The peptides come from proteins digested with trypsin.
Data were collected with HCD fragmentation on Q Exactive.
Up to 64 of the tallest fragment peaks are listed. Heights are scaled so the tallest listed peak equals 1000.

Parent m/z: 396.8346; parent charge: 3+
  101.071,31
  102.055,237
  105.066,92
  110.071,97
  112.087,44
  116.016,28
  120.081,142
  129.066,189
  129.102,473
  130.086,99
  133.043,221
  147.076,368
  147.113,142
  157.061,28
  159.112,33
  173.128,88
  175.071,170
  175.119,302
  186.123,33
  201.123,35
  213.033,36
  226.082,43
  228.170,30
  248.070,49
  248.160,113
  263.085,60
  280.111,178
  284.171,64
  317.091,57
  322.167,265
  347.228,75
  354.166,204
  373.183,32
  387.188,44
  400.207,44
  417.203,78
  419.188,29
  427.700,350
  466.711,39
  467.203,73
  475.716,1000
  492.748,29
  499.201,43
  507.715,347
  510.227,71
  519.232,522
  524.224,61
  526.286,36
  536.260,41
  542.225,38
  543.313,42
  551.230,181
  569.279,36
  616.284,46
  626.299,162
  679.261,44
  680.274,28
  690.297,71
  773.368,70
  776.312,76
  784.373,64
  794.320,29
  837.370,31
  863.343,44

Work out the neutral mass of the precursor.
Evaluating 3 × (m/z − 1.00728) gives 1187.482 Da.

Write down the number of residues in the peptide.
Number of residues: 10.

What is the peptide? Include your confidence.
SSC(cam)FGGRM(ox)DR - 0.99

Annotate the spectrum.
112.087  R-17 immonium
120.081  F immonium
133.043  C(cam) immonium
147.076  a2
157.061  b2-18
175.071  b2
175.119  y1
317.091  b3-18
322.167  y6-64^2+
354.166  y6^2+
373.183  y3-64
419.188  y7-17^2+
427.700  y7^2+
475.716  y8-64^2+
499.201  y8-17^2+
507.715  y8^2+
519.232  y9-64^2+
542.225  y9-18^2+
551.230  y9^2+
690.297  y6-17
837.370  y7-17

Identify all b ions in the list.
b2.

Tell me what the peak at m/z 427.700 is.
That peak, m/z 427.700, is y7^2+: the last 7 residues (FGGRMDR), charge 2+.